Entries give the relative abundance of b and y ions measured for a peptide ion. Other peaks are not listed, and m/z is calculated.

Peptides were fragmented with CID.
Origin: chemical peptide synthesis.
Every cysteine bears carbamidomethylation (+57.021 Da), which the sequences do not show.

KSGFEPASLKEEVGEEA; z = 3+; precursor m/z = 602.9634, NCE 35
    219.0975|40 <y2>
    405.1616|120 <y4>
    459.2400|20 <b9^2>
    504.2300|60 <y5>
    523.2875|70 <b10^2>
    549.2667|20 <b5>
    652.3301|120 <b12^2>
    701.8643|509 <b13^2>
    717.3566|20 <b7>
    730.3750|100 <b14^2>
    762.3152|40 <y7>
    794.8963|999 <b15^2>
    796.3779|370 <y15^2>
    859.4176|659 <b16^2>
    890.4102|10 <y8>
    917.4727|20 <b9>

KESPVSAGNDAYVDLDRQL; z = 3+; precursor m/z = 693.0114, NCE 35
    258.1448|30 <b2>
    260.1605|40 <y2>
    345.1768|10 <b3>
    416.2616|100 <y3>
    429.7376|90 <y7^2>
    435.7194|10 <b9^2>
    493.2329|30 <b10^2>
    511.2693|90 <y8^2>
    528.7515|110 <b11^2>
    531.2885|300 <y4>
    541.2980|110 <b5>
    546.7878|10 <y9^2>
    604.3013|60 <y10^2>
    610.2831|410 <b12^2>
    628.3301|160 <b6>
    644.3726|180 <y5>
    659.8173|659 <b13^2>
    661.3228|140 <y11^2>
    699.3672|60 <b7>
    717.3308|230 <b14^2>
    725.3521|50 <y13^2>
    756.3887|40 <b8>
    759.3995|639 <y6>
    768.8681|60 <y14^2>
    773.8728|370 <b15^2>
    818.4023|20 <y15^2>
    831.3863|90 <b16^2>
    858.4680|340 <y7>
    870.4316|20 <b9>
    909.4368|689 <b17^2>
    910.4447|130 <y17^2>
    973.4661|999 <b18^2>
    974.9660|270 <y18^2>
    1021.5313|140 <y8>
    1056.4956|110 <b11>
    1092.5684|20 <y9>
    1219.5590|90 <b12>

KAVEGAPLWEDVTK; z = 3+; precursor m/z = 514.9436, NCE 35
    243.1396|10 <b5^2>
    248.1605|40 <y2>
    278.6581|20 <b6^2>
    299.2078|30 <b3>
    327.1845|569 <b7^2>
    347.2289|20 <y3>
    383.7265|290 <b8^2>
    389.1925|739 <y6^2>
    428.2504|80 <b4>
    462.2558|210 <y4>
    476.7662|410 <b9^2>
    485.2718|90 <b5>
    494.2609|969 <y8^2>
    541.2875|100 <b10^2>
    556.3090|979 <b6>
    558.2902|70 <y10^2>
    591.2985|559 <y5>
    598.8010|40 <b11^2>
    622.8115|30 <y11^2>
    648.3351|80 <b12^2>
    653.3617|110 <b7>
    698.8590|140 <b13^2>
    707.8643|20 <y13^2>
    766.4457|529 <b8>
    777.3777|999 <y6>
    890.4618|80 <y7>
    952.5251|20 <b9>
    987.5146|30 <y8>

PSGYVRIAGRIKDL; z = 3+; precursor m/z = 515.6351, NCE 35
    185.0921|30 <b2>
    242.1135|20 <b3>
    330.6768|10 <b6^2>
    375.2238|10 <y3>
    386.7374|10 <y7^2>
    443.2794|10 <y8^2>
    451.2481|20 <b9^2>
    488.3079|20 <y4>
    504.2453|50 <b5>
    570.8642|40 <y10^2>
    649.8882|60 <b12^2>
    652.3959|30 <y11^2>
    680.9066|350 <y12^2>
    701.4304|20 <y6>
    707.4017|120 <b13^2>
    724.4226|999 <y13^2>

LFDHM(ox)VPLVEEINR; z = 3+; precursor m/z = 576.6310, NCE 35
    175.1190|34 <y1>
    201.6266|23 <y3^2>
    289.1619|149 <y2>
    330.6692|57 <y5^2>
    380.2034|253 <y6^2>
    402.2459|310 <y3>
    428.7047|184 <b7^2>
    485.2718|781 <y8^2>
    513.2456|23 <b4>
    531.2885|448 <y4>
    534.8060|712 <y9^2>
    599.3022|195 <b10^2>
    660.3311|999 <y5>
    663.8235|390 <b11^2>
    720.3656|115 <b12^2>
    734.3666|57 <y12^2>
    759.3494|792 <b6>
    777.3871|57 <b13^2>
    807.9009|23 <y13^2>
    856.4022|23 <b7>
    872.4836|57 <y7>
    969.4863|310 <b8>
    1068.5547|138 <b9>

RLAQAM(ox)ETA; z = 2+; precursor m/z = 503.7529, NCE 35
    191.1026|34 <y2>
    320.1452|23 <y3>
    341.2296|34 <b3>
    344.1840|11 <b6^2>
    408.7053|46 <b7^2>
    459.2291|999 <b8^2>
    467.1806|46 <y4>
    469.2881|80 <b4>
    538.2177|34 <y5>
    540.3253|34 <b5>
    666.2763|23 <y6>
    687.3607|69 <b6>
    737.3134|11 <y7>
    816.4033|103 <b7>

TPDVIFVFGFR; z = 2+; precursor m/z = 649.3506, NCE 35
    314.1347|155 <b3>
    322.1874|44 <y2>
    379.2088|155 <y3>
    413.2031|266 <b4>
    492.7869|44 <y8^2>
    526.2772|555 <y4>
    598.8268|222 <y10^2>
    625.3456|311 <y5>
    673.3555|67 <b6>
    772.4141|999 <y6>
    885.4981|755 <y7>
    919.4924|67 <b8>
    984.5665|111 <y8>
    1099.5935|155 <y9>
    1123.5823|44 <b10>

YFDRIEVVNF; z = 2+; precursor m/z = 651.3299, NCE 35
    280.1292|370 <y2>
    311.1390|20 <b2>
    379.1976|220 <y3>
    426.1660|30 <b3>
    462.2347|50 <b7^2>
    478.2660|130 <y4>
    511.7689|90 <b8^2>
    568.7904|999 <b9^2>
    569.7982|639 <y9^2>
    582.2671|20 <b4>
    607.3086|40 <y5>
    695.3511|50 <b5>
    720.3926|20 <y6>
    824.3937|200 <b6>
    876.4938|10 <y7>
    923.4622|460 <b7>
    991.5208|50 <y8>
    1022.5306|759 <b8>
    1136.5735|70 <b9>
    1138.5891|100 <y9>

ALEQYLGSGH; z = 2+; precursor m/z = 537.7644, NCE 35
    156.0768|30 <y1>
    185.1284|180 <b2>
    213.0982|70 <y2>
    300.1302|160 <y3>
    314.1711|120 <b3>
    317.1532|10 <y6^2>
    357.1517|999 <y4>
    381.1825|30 <y7^2>
    442.2296|160 <b4>
    445.7038|480 <y8^2>
    470.2358|599 <y5>
    502.2458|220 <y9^2>
    605.2930|260 <b5>
    633.2991|539 <y6>
    718.3770|509 <b6>
    761.3577|390 <y7>
    775.3985|110 <b7>
    862.4305|60 <b8>
    890.4003|549 <y8>
    919.4520|10 <b9>

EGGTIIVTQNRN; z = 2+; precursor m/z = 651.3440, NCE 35
    244.0928|36 <b3>
    289.1619|36 <y2>
    345.1405|48 <b4>
    403.2048|169 <y3>
    458.2245|120 <b5>
    479.2774|36 <y8^2>
    529.8013|96 <y9^2>
    531.2634|325 <y4>
    558.3120|96 <y10^2>
    571.3086|349 <b6>
    585.3173|409 <b11^2>
    586.8228|433 <y11^2>
    632.3110|999 <y5>
    670.3770|120 <b7>
    731.3795|915 <y6>
    771.4247|96 <b8>
    844.4636|806 <y7>
    899.4833|108 <b9>
    957.5476|144 <y8>
    1013.5262|36 <b10>
    1058.5953|24 <y9>
    1169.6273|60 <b11>

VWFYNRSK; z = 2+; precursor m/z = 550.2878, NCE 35
    234.1448|20 <y2>
    286.1550|340 <b2>
    334.1797|10 <y5^2>
    390.2459|20 <y3>
    407.7140|160 <y6^2>
    433.2234|60 <b3>
    433.7190|20 <b6^2>
    477.2350|20 <b7^2>
    500.7536|240 <y7^2>
    504.2889|130 <y4>
    596.2867|10 <b4>
    667.3522|310 <y5>
    710.3297|20 <b5>
    814.4206|999 <y6>
    866.4308|40 <b6>
    953.4628|40 <b7>
    1000.4999|20 <y7>

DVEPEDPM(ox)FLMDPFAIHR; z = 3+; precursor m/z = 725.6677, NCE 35
    215.1026|20 <b2>
    344.1452|60 <b3>
    370.7137|20 <y6^2>
    428.2272|10 <y7^2>
    493.7475|10 <y8^2>
    550.2895|10 <y9^2>
    697.3414|30 <y11^2>
    740.4202|20 <y6>
    745.8678|100 <y12^2>
    803.3812|40 <y13^2>
    867.9025|20 <y14^2>
    916.4290|999 <y15^2>
    980.9503|150 <y16^2>

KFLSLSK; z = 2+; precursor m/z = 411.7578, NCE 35
    147.1128|46 <y1>
    234.1448|46 <y2>
    276.1707|93 <b2>
    389.2547|46 <b3>
    434.2609|93 <y4>
    547.3450|418 <y5>
    589.3708|46 <b5>
    676.4028|93 <b6>
    694.4134|999 <y6>

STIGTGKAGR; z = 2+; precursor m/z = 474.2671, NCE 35
    175.1190|60 <y1>
    189.0870|80 <b2>
    232.1404|50 <y2>
    244.6506|30 <y5^2>
    295.1745|60 <y6^2>
    302.1711|30 <b3>
    303.1775|150 <y3>
    323.1819|20 <b7^2>
    323.6852|270 <y7^2>
    358.7005|20 <b8^2>
    359.1925|70 <b4>
    380.2272|999 <y8^2>
    387.2112|50 <b9^2>
    430.7511|220 <y9^2>
    431.2725|180 <y4>
    460.2402|160 <b5>
    488.2939|350 <y5>
    517.2617|30 <b6>
    589.3416|250 <y6>
    645.3566|50 <b7>
    646.3631|929 <y7>
    716.3937|40 <b8>
    759.4471|230 <y8>
    773.4152|80 <b9>